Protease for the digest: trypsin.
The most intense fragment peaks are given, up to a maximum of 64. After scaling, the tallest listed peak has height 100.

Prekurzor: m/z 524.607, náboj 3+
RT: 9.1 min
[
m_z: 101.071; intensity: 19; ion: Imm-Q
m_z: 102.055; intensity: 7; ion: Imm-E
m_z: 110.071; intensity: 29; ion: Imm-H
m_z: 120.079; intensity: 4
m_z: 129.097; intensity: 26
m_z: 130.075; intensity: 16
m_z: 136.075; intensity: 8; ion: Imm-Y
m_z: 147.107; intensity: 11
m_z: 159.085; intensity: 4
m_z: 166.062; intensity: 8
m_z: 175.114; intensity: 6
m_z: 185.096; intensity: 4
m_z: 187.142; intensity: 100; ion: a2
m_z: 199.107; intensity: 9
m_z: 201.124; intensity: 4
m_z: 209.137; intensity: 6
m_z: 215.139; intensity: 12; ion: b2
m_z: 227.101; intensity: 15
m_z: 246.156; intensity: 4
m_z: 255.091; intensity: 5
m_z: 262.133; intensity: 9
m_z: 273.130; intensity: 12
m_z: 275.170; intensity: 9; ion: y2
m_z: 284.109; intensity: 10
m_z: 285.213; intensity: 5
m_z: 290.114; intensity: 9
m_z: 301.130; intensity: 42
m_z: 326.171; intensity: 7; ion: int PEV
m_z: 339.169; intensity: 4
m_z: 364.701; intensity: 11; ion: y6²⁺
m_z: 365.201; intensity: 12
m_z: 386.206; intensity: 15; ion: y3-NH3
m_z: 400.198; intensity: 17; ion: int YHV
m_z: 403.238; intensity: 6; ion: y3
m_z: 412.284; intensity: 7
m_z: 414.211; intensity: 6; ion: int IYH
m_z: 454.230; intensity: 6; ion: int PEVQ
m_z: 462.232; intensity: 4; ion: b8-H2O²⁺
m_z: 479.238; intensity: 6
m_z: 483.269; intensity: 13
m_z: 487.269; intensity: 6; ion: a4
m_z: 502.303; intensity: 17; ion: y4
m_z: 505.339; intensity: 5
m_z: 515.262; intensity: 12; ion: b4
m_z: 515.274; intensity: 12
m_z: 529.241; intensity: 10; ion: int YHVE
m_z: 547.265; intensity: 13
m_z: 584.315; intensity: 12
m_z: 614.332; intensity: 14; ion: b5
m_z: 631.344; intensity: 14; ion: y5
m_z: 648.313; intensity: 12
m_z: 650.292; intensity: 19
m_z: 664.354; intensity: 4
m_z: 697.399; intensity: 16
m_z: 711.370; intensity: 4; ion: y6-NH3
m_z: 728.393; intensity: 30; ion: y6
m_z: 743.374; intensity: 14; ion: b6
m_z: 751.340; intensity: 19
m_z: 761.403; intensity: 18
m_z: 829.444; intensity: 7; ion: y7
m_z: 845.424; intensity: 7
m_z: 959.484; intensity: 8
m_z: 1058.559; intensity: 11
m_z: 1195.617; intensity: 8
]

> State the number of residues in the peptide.
Residue count: 13.

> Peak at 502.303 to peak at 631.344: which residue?
Gap: 129.041 | Match: glutamate (E) | Residue mass: 129.043

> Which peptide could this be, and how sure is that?
TIYHVETPEVQQK (prob. 0.99)

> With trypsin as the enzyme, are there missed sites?
No, none.

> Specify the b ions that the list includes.
b2, b4, b5 and b6.